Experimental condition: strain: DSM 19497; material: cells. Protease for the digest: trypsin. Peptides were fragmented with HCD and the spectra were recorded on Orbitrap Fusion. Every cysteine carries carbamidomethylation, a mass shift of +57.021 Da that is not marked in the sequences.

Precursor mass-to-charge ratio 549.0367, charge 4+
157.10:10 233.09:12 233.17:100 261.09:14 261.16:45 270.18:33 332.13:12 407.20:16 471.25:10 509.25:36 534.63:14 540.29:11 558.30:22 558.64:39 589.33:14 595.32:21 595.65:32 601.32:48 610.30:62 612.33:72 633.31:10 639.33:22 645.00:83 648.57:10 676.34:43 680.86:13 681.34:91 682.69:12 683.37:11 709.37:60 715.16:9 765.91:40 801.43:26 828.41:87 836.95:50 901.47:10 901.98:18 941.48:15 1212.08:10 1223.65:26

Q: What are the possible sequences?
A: FLMQ(deam)AAIGHPLTVHGTGGQTR
Match confidence: fairly confident, 95%

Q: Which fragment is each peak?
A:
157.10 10 ?
233.09 12 int MQ(deam)-CO
233.17 100 a2+
261.09 14 int MQ(deam)
261.16 45 b2+
270.18 33 ?
332.13 12 int MQ(deam)A
407.20 16 y8++
471.25 10 ?
509.25 36 ?
534.63 14 y16+++
540.29 11 ?
558.30 22 y17+++
558.64 39 y17+++ 13C
589.33 14 ?
595.32 21 ?
595.65 32 ?
601.32 48 y18+++
610.30 62 ?
612.33 72 y12++
633.31 10 ?
639.33 22 ?
645.00 83 y19+++
648.57 10 ?
676.34 43 y7+
680.86 13 y13++
681.34 91 ?
682.69 12 y20+++
683.37 11 ?
709.37 60 y14++
715.16 9 ?
765.91 40 y15++
801.43 26 y16++
828.41 87 ?
836.95 50 y17++
901.47 10 y18++
901.98 18 ?
941.48 15 ?
1212.08 10 ?
1223.65 26 y12+

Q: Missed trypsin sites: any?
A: No missed sites.

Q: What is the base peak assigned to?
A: The peak at m/z 233.17 comes from a2+, that is, the first 2 residues (FL), charge 1+, minus CO.

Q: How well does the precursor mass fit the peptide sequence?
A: The m/z calculates to 549.0363, so the error is +0.7 ppm.